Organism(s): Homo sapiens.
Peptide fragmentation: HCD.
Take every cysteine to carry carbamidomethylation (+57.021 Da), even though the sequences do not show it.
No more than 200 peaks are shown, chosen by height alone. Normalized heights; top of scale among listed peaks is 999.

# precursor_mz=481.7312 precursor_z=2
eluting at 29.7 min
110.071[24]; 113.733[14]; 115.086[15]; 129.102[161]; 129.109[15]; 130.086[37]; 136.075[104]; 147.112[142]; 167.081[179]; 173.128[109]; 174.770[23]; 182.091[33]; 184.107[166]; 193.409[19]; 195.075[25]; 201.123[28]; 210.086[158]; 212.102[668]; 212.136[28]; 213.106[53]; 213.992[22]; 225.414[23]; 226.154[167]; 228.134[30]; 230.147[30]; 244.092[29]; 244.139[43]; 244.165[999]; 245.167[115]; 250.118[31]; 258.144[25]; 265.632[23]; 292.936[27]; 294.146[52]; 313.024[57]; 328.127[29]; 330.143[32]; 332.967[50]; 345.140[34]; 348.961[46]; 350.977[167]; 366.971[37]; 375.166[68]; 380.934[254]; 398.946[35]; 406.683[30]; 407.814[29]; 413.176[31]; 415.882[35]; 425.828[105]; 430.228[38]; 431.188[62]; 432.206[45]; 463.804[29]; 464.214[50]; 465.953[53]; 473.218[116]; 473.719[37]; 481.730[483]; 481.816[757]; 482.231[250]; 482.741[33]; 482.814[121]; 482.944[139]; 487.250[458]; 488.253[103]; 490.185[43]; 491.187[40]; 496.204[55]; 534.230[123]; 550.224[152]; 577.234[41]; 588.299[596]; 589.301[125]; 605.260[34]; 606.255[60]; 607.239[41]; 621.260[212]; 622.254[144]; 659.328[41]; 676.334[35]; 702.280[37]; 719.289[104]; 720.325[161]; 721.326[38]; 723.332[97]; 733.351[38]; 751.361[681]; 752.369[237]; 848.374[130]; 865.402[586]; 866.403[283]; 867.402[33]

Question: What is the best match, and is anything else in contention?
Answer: PNYTGGEPK (confidence 99%)

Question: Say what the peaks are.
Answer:
* 129.102 = y1-H2O
* 130.086 = y1-NH3
* 136.075 = immonium Y
* 147.112 = y1
* 184.107 = a2
* 195.075 = b2-NH3
* 212.102 = b2
* 213.106 = b2 iso1
* 226.154 = y2-H2O
* 244.092 = int(GGE)
* 244.165 = y2
* 245.167 = y2 iso1
* 345.140 = int(TGGE)
* 375.166 = b3
* 430.228 = y4
* 473.218 = precursor-NH3²⁺
* 473.719 = precursor-NH3²⁺ iso1
* 481.730 = precursor²⁺
* 482.231 = precursor²⁺ iso1
* 487.250 = y5
* 488.253 = y5 iso1
* 588.299 = y6
* 589.301 = y6 iso1
* 733.351 = y7-H2O
* 751.361 = y7
* 752.369 = y7 iso1
* 848.374 = y8-NH3
* 865.402 = y8
* 866.403 = y8 iso1
* 867.402 = y8 iso2

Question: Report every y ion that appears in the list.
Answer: y1, y2, y4, y5, y6, y7 and y8.

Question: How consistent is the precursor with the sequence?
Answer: By calculation the m/z is 481.7325, which means an error of -2.8 ppm.

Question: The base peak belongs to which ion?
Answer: Peak m/z 244.165 -> y2: the last 2 residues (PK), charge 1+.